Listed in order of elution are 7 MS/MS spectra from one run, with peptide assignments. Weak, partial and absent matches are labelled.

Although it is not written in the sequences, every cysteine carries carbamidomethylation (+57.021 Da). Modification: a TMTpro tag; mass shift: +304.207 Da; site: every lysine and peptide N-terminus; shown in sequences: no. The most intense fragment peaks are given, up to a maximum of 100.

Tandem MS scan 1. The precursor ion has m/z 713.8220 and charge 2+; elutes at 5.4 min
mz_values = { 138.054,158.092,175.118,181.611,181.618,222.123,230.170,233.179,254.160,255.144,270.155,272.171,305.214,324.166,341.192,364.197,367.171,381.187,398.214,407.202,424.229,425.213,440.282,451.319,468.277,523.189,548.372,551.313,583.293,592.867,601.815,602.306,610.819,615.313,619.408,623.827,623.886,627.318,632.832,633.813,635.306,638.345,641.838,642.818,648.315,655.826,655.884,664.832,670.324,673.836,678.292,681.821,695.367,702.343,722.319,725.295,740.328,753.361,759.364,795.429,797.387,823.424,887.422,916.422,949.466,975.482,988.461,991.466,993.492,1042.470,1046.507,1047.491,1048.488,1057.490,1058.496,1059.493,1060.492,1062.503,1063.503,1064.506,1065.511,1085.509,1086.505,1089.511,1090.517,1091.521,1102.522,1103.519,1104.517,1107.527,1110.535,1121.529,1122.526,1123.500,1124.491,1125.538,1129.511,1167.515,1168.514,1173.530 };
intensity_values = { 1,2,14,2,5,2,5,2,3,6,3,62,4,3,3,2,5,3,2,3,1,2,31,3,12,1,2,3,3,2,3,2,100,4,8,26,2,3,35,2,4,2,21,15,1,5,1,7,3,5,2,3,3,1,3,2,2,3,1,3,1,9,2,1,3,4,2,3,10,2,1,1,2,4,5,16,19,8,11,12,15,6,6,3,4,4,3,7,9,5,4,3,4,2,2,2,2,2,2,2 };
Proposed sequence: YM(ox)SGQTS(ph)PR [0.99]
Peak identities: 158.092 [y1-NH3] | 175.118 [y1] | 254.160 [y2-H2O] | 255.144 [y2-NH3] | 272.171 [y2] | 305.214 [whole tag] | 341.192 [y3-H3PO4] | 440.282 [a1] | 468.277 [b1] | 523.189 [y4-NH3] | 551.313 [b2-CH4SO] | 615.313 [b2] | 627.318 [y6-H3PO4] | 638.345 [b3-CH4SO] | 664.832 [precursor-H3PO4++] | 681.821 [precursor-CH4SO++] | 695.367 [b4-CH4SO] | 702.343 [b3] | 725.295 [y6] | 759.364 [b4] | 823.424 [b5-CH4SO] | 887.422 [b5] | 988.461 [b6] | 1057.490 [b7-H3PO4]

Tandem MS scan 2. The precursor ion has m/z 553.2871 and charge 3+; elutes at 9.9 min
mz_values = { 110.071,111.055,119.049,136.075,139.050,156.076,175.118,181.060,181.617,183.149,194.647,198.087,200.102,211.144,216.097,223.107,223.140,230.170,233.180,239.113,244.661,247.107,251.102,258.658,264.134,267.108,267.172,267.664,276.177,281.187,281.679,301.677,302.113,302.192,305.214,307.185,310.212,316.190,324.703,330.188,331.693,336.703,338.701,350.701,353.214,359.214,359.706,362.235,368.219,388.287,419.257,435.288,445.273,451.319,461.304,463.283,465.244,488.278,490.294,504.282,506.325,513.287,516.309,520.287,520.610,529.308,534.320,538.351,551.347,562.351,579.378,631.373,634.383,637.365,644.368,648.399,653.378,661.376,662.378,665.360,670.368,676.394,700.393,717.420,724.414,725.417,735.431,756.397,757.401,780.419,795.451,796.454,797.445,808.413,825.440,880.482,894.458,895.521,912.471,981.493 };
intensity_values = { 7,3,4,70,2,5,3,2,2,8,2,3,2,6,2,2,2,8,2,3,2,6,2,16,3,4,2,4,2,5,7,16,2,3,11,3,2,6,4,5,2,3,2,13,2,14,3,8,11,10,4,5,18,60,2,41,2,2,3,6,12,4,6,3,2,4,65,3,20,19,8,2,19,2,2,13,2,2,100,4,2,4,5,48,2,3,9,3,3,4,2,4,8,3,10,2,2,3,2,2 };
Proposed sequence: GTAQYSS(ph)QK [0.98]
Peak identities: 136.075 [imm. Y] | 200.102 [internal AQ] | 223.107 [internal YS-CO] | 251.102 [internal YS] | 281.679 [y2-NH3++] | 305.214 [whole tag] | 324.703 [y3-H3PO4++] | 362.235 [b1] | 368.219 [y4-H3PO4++] | 435.288 [a2] | 445.273 [b2-H2O] | 451.319 [y1] | 463.283 [b2] | 506.325 [a3] | 516.309 [b3-H2O] | 534.320 [b3] | 562.351 [y2-NH3] | 579.378 [y2] | 634.383 [a4] | 644.368 [b4-H2O] | 648.399 [y3-H3PO4] | 662.378 [b4] | 735.431 [y4-H3PO4] | 797.445 [a5] | 808.413 [b5-NH3] | 825.440 [b5] | 894.458 [b6-H2O] | 912.471 [b6] | 981.493 [b7-H3PO4]

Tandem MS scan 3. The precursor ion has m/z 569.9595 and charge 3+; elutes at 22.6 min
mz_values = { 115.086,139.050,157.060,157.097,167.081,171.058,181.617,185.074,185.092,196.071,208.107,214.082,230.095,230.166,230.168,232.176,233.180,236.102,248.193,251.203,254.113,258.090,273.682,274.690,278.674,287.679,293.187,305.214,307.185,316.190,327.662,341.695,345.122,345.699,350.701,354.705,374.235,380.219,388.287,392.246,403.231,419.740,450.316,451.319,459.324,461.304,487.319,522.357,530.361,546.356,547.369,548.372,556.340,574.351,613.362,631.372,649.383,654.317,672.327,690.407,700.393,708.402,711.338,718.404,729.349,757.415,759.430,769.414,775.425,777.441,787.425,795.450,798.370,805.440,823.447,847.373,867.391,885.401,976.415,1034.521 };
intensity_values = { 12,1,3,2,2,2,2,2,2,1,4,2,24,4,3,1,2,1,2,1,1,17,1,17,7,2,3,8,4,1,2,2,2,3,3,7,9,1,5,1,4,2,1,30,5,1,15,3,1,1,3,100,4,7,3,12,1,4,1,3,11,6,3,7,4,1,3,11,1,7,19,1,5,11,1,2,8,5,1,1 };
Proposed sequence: S(ph)LSGSSPCPK [0.95]
Peak identities: 157.097 [internal SP-CO] | 167.081 [internal SP-H2O] | 185.092 [internal SP] | 230.095 [internal PC-CO] | 258.090 [internal PC] | 274.690 [y2++] | 305.214 [whole tag] | 345.122 [internal SPC] | 354.705 [y3++] | 403.231 [y4++] | 451.319 [y1] | 487.319 [b2-H3PO4] | 530.361 [y2-H2O] | 548.372 [y2] | 574.351 [b3-H3PO4] | 631.372 [b4-H3PO4] | 654.317 [b3-H2O] | 672.327 [b3] | 708.402 [y3] | 711.338 [b4-H2O] | 718.404 [b5-H3PO4] | 729.349 [b4] | 798.370 [b5-H2O] | 885.401 [b6-H2O]

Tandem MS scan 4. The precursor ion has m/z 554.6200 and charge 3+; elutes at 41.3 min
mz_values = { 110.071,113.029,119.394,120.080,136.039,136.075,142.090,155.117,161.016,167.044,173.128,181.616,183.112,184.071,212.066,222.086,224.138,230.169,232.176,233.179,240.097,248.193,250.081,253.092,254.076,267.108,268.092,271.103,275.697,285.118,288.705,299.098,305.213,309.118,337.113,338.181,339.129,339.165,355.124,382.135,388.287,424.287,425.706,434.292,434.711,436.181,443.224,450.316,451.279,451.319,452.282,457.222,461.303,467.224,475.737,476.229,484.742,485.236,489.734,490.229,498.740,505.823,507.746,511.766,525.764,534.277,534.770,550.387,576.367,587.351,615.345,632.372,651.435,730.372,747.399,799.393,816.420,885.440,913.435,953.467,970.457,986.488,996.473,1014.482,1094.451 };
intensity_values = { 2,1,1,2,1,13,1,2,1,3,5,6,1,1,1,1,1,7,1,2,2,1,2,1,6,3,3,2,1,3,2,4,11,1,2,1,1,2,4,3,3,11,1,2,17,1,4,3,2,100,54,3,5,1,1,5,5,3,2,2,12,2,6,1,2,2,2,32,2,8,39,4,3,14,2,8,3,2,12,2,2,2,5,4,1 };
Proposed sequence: FYDS(ph)NTVK [0.99]
Peak identities: 120.080 [imm. F] | 136.075 [imm. Y] | 275.697 [y2++] | 305.213 [whole tag] | 424.287 [a1] | 434.292 [y1-NH3] | 451.319 [y1] | 452.282 [b1] | 550.387 [y2] | 587.351 [a2] | 615.345 [b2] | 651.435 [y3] | 730.372 [b3] | 799.393 [b4-H3PO4] | 913.435 [b5-H3PO4] | 1014.482 [b6-H3PO4] | 1094.451 [b6-H2O]

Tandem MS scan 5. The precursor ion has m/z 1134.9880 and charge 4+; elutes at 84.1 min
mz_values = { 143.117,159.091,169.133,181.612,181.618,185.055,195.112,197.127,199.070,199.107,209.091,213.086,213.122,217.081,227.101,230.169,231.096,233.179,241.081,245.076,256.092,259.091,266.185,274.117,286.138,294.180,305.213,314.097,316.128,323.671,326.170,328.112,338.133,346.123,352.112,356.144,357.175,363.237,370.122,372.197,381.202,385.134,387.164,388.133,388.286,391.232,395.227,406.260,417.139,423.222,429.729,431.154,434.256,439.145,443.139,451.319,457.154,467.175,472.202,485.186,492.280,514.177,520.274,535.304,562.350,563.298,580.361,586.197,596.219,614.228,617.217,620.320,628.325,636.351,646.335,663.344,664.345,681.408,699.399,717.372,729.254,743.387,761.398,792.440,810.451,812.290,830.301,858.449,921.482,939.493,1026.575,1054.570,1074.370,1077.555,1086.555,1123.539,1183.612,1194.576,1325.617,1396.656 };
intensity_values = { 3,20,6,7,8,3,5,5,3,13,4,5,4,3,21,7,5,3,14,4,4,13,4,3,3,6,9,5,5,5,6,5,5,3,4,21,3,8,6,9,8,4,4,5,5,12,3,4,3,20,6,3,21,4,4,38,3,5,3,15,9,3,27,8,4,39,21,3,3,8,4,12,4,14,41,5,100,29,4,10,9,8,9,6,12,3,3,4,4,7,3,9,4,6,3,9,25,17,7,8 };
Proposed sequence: EETPPPVEPEEEEDTEDAGLDDWEAMAS(ph)DEETEK [0.90]
Peak identities: 159.091 [imm. W] | 169.133 [internal PV-CO] | 195.112 [internal PP] | 197.127 [internal PV] | 199.070 [internal DT-H2O] | 199.107 [internal TP] | 209.091 [internal EP-H2O] | 213.086 [internal ET-H2O] | 217.081 [internal DT] | 227.101 [internal EP] | 231.096 [internal ET] | 241.081 [internal EE-H2O] | 245.076 [internal ED] | 259.091 [internal EE] | 286.138 [internal GLD] | 294.180 [internal PPV] | 305.213 [whole tag] | 316.128 [internal WE] | 326.170 [internal PVE] | 328.112 [internal EDT-H2O] | 338.133 [internal EPE-H2O] | 346.123 [internal EDT] | 356.144 [internal EPE] | 357.175 [internal DAGL] | 370.122 [internal EEE-H2O] | 387.164 [internal WEA] | 388.133 [internal EEE] | 391.232 [internal PPPV] | 406.260 [a1] | 417.139 [internal DDW] | 423.222 [internal PPVE] | 431.154 [internal DWE] | 434.256 [b1] | 451.319 [y1] | 485.186 [internal EPEE] | 520.274 [internal PPPVE] | 535.304 [a2] | 562.350 [y2-H2O] | 563.298 [b2] | 580.361 [y2] | 614.228 [internal PEEEE] | 636.351 [a3] | 646.335 [b3-H2O] | 664.345 [b3] | 681.408 [y3] | 729.254 [internal PEEEED] | 743.387 [b4-H2O] | 761.398 [b4] | 792.440 [y4-H2O] | 810.451 [y4] | 858.449 [b5] | 921.482 [y5-H2O] | 939.493 [y5] | 1026.575 [a7] | 1054.570 [b7] | 1123.539 [y7-H3PO4] | 1183.612 [b8] | 1194.576 [y8-H3PO4] | 1325.617 [y9-H3PO4] | 1396.656 [y10-H3PO4]

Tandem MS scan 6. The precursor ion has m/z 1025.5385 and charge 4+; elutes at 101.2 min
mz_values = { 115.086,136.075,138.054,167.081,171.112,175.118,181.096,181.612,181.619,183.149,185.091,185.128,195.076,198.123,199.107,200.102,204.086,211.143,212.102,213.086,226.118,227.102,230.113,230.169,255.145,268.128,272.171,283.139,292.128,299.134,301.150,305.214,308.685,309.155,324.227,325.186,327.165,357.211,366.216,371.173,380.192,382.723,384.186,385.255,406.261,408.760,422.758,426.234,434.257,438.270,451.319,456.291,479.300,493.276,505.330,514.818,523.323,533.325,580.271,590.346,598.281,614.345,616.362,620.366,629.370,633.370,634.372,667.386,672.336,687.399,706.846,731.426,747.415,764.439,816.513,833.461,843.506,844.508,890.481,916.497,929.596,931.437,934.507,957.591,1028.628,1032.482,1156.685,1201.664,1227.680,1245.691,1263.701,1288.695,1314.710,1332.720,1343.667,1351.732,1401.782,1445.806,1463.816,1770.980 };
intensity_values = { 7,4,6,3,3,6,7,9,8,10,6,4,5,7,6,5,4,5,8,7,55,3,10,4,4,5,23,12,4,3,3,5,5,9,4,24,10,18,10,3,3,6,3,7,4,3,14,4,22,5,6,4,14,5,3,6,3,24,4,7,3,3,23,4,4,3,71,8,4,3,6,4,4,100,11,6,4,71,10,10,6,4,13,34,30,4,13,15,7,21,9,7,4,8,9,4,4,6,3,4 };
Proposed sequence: EVTPILAQTQSSGPQTSTTPQVLSPTITS(ph)PPNALPR [0.98]
Peak identities: 167.081 [internal SP-H2O] | 171.112 [internal TP-CO] | 175.118 [y1] | 181.096 [internal TP-H2O] | 183.149 [internal PI-CO] | 185.091 [internal SP] | 185.128 [internal LA] | 198.123 [internal PQ-CO] | 199.107 [internal TP] | 200.102 [internal AQ] | 211.143 [internal PI] | 212.102 [internal PN] | 226.118 [internal PQ] | 230.113 [internal QT] | 255.145 [y2-NH3] | 272.171 [y2] | 283.139 [internal GPQ] | 301.150 [internal AQT] | 305.214 [whole tag] | 309.155 [internal PPN] | 324.227 [internal PIL] | 325.186 [internal PQV] | 327.165 [internal PQT] | 380.192 [internal PPNA] | 382.723 [y7++] | 384.186 [internal GPQT] | 385.255 [y3] | 406.261 [a1] | 426.234 [internal TPQV] | 434.257 [b1] | 438.270 [internal PQVL] | 456.291 [y4] | 493.276 [internal PPNAL] | 505.330 [a2] | 523.323 [internal PILAQ] | 533.325 [b2] | 616.362 [b3-H2O] | 634.372 [b3] | 667.386 [y6] | 672.336 [y12++] | 706.846 [y13-H2O++] | 731.426 [b4] | 747.415 [y7-NH3] | 764.439 [y7] | 816.513 [a5] | 833.461 [y8-H3PO4] | 844.508 [b5] | 929.596 [a6] | 931.437 [y8] | 934.507 [y9-H3PO4] | 957.591 [b6] | 1028.628 [b7] | 1032.482 [y9] | 1156.685 [b8] | 1245.691 [y12-H3PO4] | 1332.720 [y13-H3PO4] | 1343.667 [y12] | 1445.806 [y14-H3PO4]

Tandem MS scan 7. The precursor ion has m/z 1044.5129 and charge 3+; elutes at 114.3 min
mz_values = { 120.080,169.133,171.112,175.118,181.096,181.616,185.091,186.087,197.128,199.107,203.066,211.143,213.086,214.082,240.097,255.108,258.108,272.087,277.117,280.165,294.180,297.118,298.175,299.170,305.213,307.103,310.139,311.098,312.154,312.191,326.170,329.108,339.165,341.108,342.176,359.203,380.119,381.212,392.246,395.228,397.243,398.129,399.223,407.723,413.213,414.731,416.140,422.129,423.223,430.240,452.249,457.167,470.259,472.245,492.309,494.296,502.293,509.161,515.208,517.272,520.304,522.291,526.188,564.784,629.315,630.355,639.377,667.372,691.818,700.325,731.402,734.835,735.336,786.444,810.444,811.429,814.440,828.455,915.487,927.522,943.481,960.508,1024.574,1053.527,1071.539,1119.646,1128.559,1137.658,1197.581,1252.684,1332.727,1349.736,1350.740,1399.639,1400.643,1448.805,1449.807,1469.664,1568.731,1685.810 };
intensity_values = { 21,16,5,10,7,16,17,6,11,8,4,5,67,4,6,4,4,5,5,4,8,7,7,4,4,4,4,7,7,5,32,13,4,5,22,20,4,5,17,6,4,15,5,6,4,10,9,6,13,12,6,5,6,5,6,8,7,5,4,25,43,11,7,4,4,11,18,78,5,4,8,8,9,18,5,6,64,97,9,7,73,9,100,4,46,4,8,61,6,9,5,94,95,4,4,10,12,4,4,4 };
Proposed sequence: SQFFEQGS(ph)SDSVVPDLPVPTISAPSR [0.65]; SQFFEQGSS(ph)DSVVPDLPVPTISAPSR [0.30]
Peak identities (best match): 120.080 [imm. F] | 169.133 [internal VP-CO] | 171.112 [internal PT-CO] | 175.118 [y1] | 181.096 [internal PT-H2O] | 185.091 [internal PS] | 186.087 [internal QG] | 197.128 [internal VP] | 199.107 [internal PT] | 203.066 [internal SD] | 211.143 [internal LP] | 213.086 [internal PD] | 240.097 [internal EQ-H2O] | 258.108 [internal EQ] | 277.117 [internal FE] | 280.165 [internal VPT-H2O] | 294.180 [internal PVP] | 298.175 [internal VPT] | 305.213 [whole tag] | 312.154 [internal VPD] | 312.191 [internal PTI] | 326.170 [internal PDL] | 342.176 [y3-NH3] | 359.203 [y3] | 392.246 [b1] | 395.228 [internal PVPT] | 399.223 [internal PTIS] | 413.213 [y4-NH3] | 414.731 [y8++] | 423.223 [internal PDLP] | 430.240 [y4] | 470.259 [internal PTISA] | 492.309 [a2] | 502.293 [b2-H2O] | 517.272 [y5] | 520.304 [b2] | 522.291 [internal PDLPV] | 630.355 [y6] | 639.377 [a3] | 667.372 [b3] | 731.402 [y7] | 786.444 [a4] | 810.444 [y8-H2O] | 811.429 [y8-NH3] | 814.440 [b4] | 828.455 [y8] | 915.487 [a5] | 927.522 [y9] | 943.481 [b5] | 1024.574 [y10] | 1053.527 [b6-H2O] | 1071.539 [b6] | 1119.646 [y11-H2O] | 1128.559 [b7] | 1137.658 [y11] | 1197.581 [b8-H3PO4] | 1252.684 [y12] | 1349.736 [y13] | 1350.740 [y13 iso1] | 1399.639 [b10-H3PO4] | 1400.643 [b10-H3PO4 iso1] | 1448.805 [y14] | 1449.807 [y14 iso1]

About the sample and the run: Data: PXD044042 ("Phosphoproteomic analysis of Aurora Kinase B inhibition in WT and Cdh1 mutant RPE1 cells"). Sample origin: Homo sapiens. Sample conditions: strain: RPE1; material: cells; tmt mix: wild type and Cdh1 mutant, barasertib and untreated. Digestion enzyme: trypsin. The mass spectrometer used was Orbitrap Eclipse, with HCD as the fragmentation method.